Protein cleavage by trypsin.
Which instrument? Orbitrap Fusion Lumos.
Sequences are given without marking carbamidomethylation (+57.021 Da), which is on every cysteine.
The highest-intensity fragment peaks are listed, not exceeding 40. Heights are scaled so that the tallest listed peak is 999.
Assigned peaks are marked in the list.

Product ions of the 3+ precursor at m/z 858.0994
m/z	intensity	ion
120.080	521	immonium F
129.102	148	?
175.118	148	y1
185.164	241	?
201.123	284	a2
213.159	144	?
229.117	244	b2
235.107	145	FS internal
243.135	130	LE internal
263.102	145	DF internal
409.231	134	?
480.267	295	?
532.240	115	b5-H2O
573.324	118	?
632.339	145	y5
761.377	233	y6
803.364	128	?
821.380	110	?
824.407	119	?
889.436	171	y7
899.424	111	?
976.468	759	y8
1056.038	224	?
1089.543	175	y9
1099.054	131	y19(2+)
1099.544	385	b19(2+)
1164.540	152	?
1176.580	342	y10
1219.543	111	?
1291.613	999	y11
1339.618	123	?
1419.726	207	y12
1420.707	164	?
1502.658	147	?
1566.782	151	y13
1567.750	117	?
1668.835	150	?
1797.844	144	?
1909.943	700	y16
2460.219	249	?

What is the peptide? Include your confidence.
IDFSSILETFKDSLSQEQEVTR (prob. 99%)

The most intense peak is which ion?
m/z 1291.613 = y11; the last 11 residues (DSLSQEQEVTR), charge 1+.